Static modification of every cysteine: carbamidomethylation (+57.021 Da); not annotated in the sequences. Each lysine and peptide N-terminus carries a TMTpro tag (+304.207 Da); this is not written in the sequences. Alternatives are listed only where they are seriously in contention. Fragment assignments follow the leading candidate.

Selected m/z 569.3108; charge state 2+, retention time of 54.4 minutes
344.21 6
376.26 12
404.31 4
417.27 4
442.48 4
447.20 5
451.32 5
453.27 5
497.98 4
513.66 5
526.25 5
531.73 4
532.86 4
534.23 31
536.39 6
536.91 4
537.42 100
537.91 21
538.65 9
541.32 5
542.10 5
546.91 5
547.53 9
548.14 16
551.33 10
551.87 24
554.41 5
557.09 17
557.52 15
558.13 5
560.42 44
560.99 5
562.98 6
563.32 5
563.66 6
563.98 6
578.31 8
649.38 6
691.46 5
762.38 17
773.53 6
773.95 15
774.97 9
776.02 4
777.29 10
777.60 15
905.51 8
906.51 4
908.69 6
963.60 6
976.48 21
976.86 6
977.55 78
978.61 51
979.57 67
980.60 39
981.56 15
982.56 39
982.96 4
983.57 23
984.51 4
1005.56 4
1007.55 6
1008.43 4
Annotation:
344.21	y2-NH3
376.26	b1
447.20	b2
578.31	b3
649.38	b4
691.46	y5
762.38	y6
777.60	b5
963.60	b6
Matches: {"AAMAQWR": 0.90}
PTMs: only the fixed ones
Elemental formula: C44[13C]7H81N13[15N]2O12S
Calculated mass: 1136.6085 Da
Intensity explained: 9%
Bonds covered: 6 of 6
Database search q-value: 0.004
Protein: ATP-dependent RNA helicase DDX54 (DDX54, Q8TDD1)
Order taken from the database: none

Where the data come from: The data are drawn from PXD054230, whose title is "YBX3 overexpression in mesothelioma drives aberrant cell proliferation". The sample comes from Homo sapiens. Experimental condition: material: cultured cells; extract: OOPS interface (RNA-bound proteins); mixed conditions: mesothelioma patient-derived cell lines 7T, 8T, 13T and healthy primary control cells. Digestion protease: trypsin. Instrument and fragmentation method: Orbitrap Fusion Lumos, CID. Low-resolution MS/MS; allow 0.5 m/z on fragment masses.